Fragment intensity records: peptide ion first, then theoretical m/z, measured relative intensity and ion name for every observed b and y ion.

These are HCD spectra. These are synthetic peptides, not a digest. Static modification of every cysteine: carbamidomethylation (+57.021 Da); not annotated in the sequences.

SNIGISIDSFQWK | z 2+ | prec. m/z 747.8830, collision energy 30
147.113 8 y(1)
202.082 100 b(2)
315.166 16 b(3)
333.192 15 y(2)
372.188 36 b(4)
461.251 9 y(3)
485.272 9 b(5)
608.319 5 y(4)
695.351 19 y(5)
810.378 26 y(6)
923.462 18 y(7)
1010.494 77 y(8)
1123.578 40 y(9)
1180.600 49 y(10)
1293.684 4 y(11)

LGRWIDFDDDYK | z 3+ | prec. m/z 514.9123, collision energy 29
147.113 15 y(1)
171.113 2 b(2)
257.150 7 b(4)²⁺
310.176 69 y(2)
327.214 11 b(3)
371.206 33 b(6)²⁺
401.666 9 y(6)²⁺
425.203 11 y(3)
502.253 7 b(8)²⁺
513.293 20 b(4)
540.230 27 y(4)
617.280 2 b(10)²⁺
626.377 26 b(5)
655.257 66 y(5)
686.812 6 y(10)²⁺
715.323 100 y(11)²⁺
741.404 60 b(6)
802.325 54 y(6)
888.473 5 b(7)
917.352 55 y(7)
1003.500 2 b(8)

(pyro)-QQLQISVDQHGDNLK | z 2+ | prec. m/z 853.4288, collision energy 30
147.113 11 y(1)
240.098 33 b(2)
260.197 5 y(2)
353.182 84 b(3)
374.240 11 y(3)
463.720 2 y(8)²⁺
481.241 75 b(4)
489.267 5 y(4)
513.254 2 y(9)²⁺
546.288 27 y(5)
556.770 11 y(10)²⁺
594.325 25 b(5)
613.312 13 y(11)²⁺
677.341 8 y(12)²⁺
681.357 6 b(6)
683.347 23 y(6)
733.884 10 y(13)²⁺
811.406 16 y(7)
926.433 38 y(8)
1025.501 21 y(9)
1112.533 100 y(10)
1160.569 4 b(10)
1217.591 1 b(11)
1225.617 38 y(11)
1332.618 3 b(12)
1353.676 5 y(12)
1446.661 3 b(13)
1559.745 3 b(14)

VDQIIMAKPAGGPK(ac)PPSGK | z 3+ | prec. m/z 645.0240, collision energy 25
215.103 5 b(2)
343.161 27 b(3)
376.719 5 y(7)²⁺
405.229 2 y(8)²⁺
433.740 2 y(9)²⁺
456.245 14 b(4)
485.272 10 y(5)
517.785 9 y(11)²⁺
569.329 6 b(5)
581.833 9 y(12)²⁺
617.351 20 y(13)²⁺
682.871 53 y(14)²⁺
700.370 2 b(6)
739.413 100 y(15)²⁺
752.430 3 y(7)
771.407 2 b(7)
795.955 30 y(16)²⁺
859.985 8 y(17)²⁺
866.473 3 y(9)
917.498 10 y(18)²⁺
1034.563 16 y(11)

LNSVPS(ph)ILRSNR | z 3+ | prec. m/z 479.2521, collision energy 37
175.119 100 y(1)
228.134 94 b(2)
315.166 31 b(3)
323.193 13 y(5)²⁺
376.194 40 y(3)
379.735 33 y(6)²⁺
645.379 11 y(5)

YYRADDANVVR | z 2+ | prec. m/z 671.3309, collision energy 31
175.119 67 y(1)
274.187 9 y(2)
327.134 9 b(2)
483.235 16 b(3)
485.207 8 b(8)²⁺
487.299 5 y(4)
508.268 9 y(9)²⁺
534.741 7 b(9)²⁺
554.272 3 b(4)
558.336 100 y(5)
589.799 6 y(10)²⁺
669.299 38 b(5)
673.363 38 y(6)
784.326 73 b(6)
788.390 15 y(7)
855.363 7 b(7)
859.427 35 y(8)
969.406 21 b(8)
1068.474 24 b(9)
1167.543 24 b(10)

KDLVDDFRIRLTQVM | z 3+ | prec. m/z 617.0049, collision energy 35
150.058 10 y(1)
244.129 6 b(2)
249.127 4 y(2)
357.213 3 b(3)
456.282 2 b(4)
571.309 2 b(5)
582.340 100 y(9)²⁺
639.853 13 y(10)²⁺
686.336 9 b(6)
697.366 6 y(11)²⁺
746.901 13 y(12)²⁺
747.418 10 y(6)
800.944 2 b(13)²⁺
803.443 28 y(13)²⁺
860.502 1 y(7)
860.956 57 y(14)²⁺